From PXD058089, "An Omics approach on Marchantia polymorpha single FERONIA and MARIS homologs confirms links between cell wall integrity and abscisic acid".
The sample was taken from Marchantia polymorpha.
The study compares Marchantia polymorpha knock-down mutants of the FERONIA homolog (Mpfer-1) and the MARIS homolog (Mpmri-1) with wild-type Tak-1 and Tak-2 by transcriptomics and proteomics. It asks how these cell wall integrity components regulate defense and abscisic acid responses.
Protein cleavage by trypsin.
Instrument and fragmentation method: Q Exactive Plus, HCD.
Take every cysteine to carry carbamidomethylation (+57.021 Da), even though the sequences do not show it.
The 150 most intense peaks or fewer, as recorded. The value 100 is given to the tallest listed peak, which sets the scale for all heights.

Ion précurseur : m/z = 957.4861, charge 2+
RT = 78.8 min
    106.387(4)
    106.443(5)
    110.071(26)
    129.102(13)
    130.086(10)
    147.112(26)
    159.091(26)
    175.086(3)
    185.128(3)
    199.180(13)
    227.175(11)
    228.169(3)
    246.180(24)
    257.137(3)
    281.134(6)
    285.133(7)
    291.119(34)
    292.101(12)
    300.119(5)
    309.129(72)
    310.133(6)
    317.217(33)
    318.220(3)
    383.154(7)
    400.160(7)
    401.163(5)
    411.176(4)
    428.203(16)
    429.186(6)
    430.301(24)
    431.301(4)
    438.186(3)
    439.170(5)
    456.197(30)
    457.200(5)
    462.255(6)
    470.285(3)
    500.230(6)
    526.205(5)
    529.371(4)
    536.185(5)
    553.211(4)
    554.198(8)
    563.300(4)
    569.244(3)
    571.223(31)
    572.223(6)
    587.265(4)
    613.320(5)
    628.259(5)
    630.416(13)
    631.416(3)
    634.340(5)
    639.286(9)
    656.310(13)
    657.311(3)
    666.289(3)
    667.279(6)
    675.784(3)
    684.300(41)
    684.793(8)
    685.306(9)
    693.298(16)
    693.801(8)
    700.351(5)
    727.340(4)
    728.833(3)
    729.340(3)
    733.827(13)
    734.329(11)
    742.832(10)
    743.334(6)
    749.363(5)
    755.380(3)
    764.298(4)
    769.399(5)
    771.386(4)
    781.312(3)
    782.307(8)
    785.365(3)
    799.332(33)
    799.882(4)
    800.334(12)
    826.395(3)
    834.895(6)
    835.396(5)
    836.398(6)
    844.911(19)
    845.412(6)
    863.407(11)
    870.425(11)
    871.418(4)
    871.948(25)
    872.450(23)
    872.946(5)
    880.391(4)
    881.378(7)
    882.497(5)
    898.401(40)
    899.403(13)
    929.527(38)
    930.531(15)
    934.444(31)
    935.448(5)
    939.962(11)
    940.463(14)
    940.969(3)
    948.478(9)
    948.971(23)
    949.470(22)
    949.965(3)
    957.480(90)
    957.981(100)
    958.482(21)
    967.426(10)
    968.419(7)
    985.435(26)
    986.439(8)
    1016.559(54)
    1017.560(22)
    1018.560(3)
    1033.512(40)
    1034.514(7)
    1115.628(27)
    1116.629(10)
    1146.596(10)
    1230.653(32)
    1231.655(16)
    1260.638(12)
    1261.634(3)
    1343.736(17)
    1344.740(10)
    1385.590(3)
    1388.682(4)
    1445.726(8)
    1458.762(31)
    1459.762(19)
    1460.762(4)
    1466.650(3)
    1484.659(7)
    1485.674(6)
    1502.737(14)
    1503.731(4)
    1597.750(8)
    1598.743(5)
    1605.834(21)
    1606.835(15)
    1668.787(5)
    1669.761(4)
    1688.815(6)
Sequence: GNHFDLDVSPSDTVIAVK
Estimated confidence: confident
PTMs: none
Intensity explained: 73%
Measured neutral mass: 1912.958 Da
Identified fragments: precursor++ isotope at 957.98, precursor++ at 957.48, b3 at 309.13, y10 at 1016.56, b8 at 898.40, y9 at 929.53, b3-H2O at 291.12, b7 at 799.33, y3 at 317.22, y12 at 1230.65, b5 at 571.22, y14 at 1458.76, b4 at 456.20, y11 at 1115.63, b9 at 985.44, y1 at 147.11, H immonium at 110.07, y16++ at 871.95, y2 at 246.18, y4 at 430.30, precursor-NH3++ at 948.97, y16++ isotope at 872.45, precursor-NH3++ isotope at 949.47, y10 isotope at 1017.56, y15 at 1605.83, precursor++ 2nd isotope at 958.48, y14 isotope at 1459.76, y13 at 1343.74, y12 isotope at 1231.66, b13++ at 693.30, a4 at 428.20, y9 isotope at 930.53, y15 isotope at 1606.84, y1-H2O at 129.10, b8 isotope at 899.40, b14-H2O++ at 733.83, y6 at 630.42, b3-NH3 at 292.10, b7 isotope at 800.33, b14-H2O++ isotope at 734.33, y11 isotope at 1116.63, b9-H2O at 967.43, b14++ at 742.83, y13 isotope at 1344.74, y1-NH3 at 130.09, precursor-H2O++ at 948.48, b9 isotope at 986.44, b13++ isotope at 693.80, b7-NH3 at 782.31, b5-NH3 at 554.20, b15 at 1597.75, HF internal at 285.13, b8-NH3 at 881.38, b14 at 1484.66, HFD internal at 400.16, b14++ isotope at 743.33, b6-NH3 at 667.28, PSDTV internal at 500.23, b3 isotope at 310.13, b14 isotope at 1485.67, b16++ at 834.90, b5 isotope at 572.22, a3 at 281.13, b4-NH3 at 439.17, PSD internal at 300.12, b15 isotope at 1598.74, PSDTVI internal at 613.32, y16++ 2nd isotope at 872.95, b16 at 1668.79, b16++ isotope at 835.40, b4 isotope at 457.20, PSDT internal at 401.16, y5 at 529.37, b8-H2O at 880.39, y4 isotope at 431.30, b5-H2O at 553.21, y14 2nd isotope at 1460.76, y6 isotope at 631.42, precursor-NH3++ 2nd isotope at 949.97, y10 2nd isotope at 1018.56, y3 isotope at 318.22, y2-H2O at 228.17, b13 at 1385.59, HF-CO internal at 257.14, b14-H2O at 1466.65, IA internal at 185.13, b4-H2O at 438.19